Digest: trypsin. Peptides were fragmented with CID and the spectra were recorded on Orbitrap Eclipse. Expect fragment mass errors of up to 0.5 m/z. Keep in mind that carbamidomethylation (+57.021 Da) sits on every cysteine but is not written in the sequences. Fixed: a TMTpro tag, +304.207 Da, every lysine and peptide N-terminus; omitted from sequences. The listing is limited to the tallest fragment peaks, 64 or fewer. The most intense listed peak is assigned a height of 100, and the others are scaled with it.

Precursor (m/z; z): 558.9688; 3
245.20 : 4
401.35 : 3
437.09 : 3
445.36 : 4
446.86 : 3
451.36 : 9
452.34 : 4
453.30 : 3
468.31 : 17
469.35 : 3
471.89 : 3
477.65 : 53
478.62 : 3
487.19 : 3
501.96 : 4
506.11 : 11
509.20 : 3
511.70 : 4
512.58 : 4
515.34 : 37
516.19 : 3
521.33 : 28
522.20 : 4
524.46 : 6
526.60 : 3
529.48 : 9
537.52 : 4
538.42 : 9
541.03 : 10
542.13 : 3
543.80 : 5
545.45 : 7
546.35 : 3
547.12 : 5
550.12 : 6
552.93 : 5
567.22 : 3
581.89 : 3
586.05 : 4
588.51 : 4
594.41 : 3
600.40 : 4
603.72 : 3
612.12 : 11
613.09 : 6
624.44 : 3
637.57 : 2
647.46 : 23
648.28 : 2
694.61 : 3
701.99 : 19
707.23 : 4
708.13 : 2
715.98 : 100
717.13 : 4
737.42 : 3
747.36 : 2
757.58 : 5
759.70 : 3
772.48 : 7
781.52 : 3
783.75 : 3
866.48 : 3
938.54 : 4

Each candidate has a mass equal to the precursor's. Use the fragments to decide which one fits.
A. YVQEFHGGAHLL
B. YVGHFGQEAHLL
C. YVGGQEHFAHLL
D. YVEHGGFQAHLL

Answer C: YVGGQEHFAHLL. Matched b and y ions by option: 8 for A, 12 for B, 15 for C and 9 for D.

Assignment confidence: secure, 99%
Matched peaks: y2 (245.20); y5 (600.40); y6 (737.42); y7 (866.48); b1 (468.31); b3 (624.44); b6 (938.54); b7^2 (538.42); b8^2 (612.12); b9^2 (647.46); b10^2 (715.98); b10^3 (477.65); b11^3 (515.34); b7-H2O^2 (529.48); b1 13C (469.35)